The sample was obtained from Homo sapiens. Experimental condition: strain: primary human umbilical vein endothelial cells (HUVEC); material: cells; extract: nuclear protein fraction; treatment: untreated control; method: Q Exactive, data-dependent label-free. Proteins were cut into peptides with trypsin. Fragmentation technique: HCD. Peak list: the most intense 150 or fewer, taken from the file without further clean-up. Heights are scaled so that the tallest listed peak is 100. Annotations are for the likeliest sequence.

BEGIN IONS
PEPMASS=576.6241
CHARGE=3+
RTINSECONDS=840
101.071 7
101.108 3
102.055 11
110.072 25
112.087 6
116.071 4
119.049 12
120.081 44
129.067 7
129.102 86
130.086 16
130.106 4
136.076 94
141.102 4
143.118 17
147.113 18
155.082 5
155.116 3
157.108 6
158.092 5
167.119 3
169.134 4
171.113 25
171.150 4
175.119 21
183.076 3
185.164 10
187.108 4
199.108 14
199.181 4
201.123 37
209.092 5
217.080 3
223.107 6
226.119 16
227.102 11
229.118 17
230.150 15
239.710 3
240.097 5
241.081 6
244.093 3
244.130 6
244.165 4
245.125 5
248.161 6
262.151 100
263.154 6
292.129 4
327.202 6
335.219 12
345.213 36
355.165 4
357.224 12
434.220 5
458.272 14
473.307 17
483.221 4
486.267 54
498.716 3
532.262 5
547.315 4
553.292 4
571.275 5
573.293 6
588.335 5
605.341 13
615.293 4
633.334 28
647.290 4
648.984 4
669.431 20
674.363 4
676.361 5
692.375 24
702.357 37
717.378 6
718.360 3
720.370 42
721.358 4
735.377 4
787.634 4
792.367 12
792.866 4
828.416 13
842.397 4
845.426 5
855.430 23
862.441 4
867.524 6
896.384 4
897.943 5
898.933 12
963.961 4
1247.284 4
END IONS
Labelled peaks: y1 +K (147.113); y2 +T (248.161); y3 +P (345.213); y4 +K (473.307); y5 +D (588.335); y6 +E (717.378); b3 +RSL (357.224); b4 +E (486.267); b5 +F (633.334); b6 +S (720.370); y1-18 (129.102); y1-17 (130.086); y2-18 (230.150); y2-17^2+ (116.071); y3-18 (327.202); y7-17 (828.416); b6-18 (702.357); a4 (458.272); a5 (605.341); a6 (692.375); Q immonium (101.071); K immonium (101.108); E immonium (102.055); R-17 immonium (112.087); F immonium (120.081); Y immonium (136.076); y1-18 iso1 (130.106)
Candidates:
#1 RSLEFSYQEDKPTK, high, 99%
Mods: none
Formula: C76H118N20O26
Calculated monoisotopic mass: 1726.8526 Da
Error: -1.2 ppm
Share of listed intensity explained: 51%
Bonds covered: 10 of 13
Source protein: Peroxidasin homolog (PXDN, Q92626)
Order taken from the database: R1-L3, Y7-Q8